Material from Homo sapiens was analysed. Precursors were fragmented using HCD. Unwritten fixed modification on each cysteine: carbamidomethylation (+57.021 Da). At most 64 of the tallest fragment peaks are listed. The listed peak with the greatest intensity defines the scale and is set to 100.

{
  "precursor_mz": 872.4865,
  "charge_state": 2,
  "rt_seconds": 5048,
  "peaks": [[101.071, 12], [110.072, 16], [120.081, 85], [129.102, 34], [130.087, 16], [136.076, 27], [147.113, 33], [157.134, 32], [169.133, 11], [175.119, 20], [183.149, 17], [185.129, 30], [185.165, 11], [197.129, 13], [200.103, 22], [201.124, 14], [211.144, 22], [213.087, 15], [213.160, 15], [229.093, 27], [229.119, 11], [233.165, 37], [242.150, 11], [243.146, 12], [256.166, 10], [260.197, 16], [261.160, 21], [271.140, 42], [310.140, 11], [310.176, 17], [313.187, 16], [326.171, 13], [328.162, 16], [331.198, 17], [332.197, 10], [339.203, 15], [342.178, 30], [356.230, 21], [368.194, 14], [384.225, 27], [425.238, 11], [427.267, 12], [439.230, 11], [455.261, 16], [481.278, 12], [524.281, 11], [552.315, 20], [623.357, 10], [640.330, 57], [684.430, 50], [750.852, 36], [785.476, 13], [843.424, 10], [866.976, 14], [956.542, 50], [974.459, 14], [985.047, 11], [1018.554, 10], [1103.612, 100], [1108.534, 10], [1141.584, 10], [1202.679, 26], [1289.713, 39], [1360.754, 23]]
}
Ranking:
1. AIAGAASVFGNTPLDVIK, probability 0.99
Share of listed intensity explained: 61%
Species: Homo sapiens
Measured neutral mass: 1742.958 Da
Labelled peaks: 147.113 is y1+; 260.197 is y2+; 684.430 is y6+; 785.476 is y7+; 956.542 is y9+; 1103.612 is y10+; 1202.679 is y11+; 1289.713 is y12+; 1360.754 is y13+; 185.129 is b2+; 256.166 is b3+; 313.187 is b4+; 384.225 is b5+; 455.261 is b6+; 129.102 is y1-H2O+; 130.087 is y1-NH3+; 524.281 is b7-H2O+; 623.357 is b8-H2O+; 157.134 is a2+; 356.230 is a5+; 427.267 is a6+; 183.149 is internal-PL-CO; 185.165 is internal-VI-CO; 200.103 is internal-AGA; 201.124 is internal-LD-CO; 211.144 is internal-PL; 213.160 is internal-VI; 229.119 is internal-LD; 242.150 is internal-IAG; 271.140 is internal-AGAA; 326.171 is internal-PLD; 425.238 is internal-PLDV; 120.081 is imm F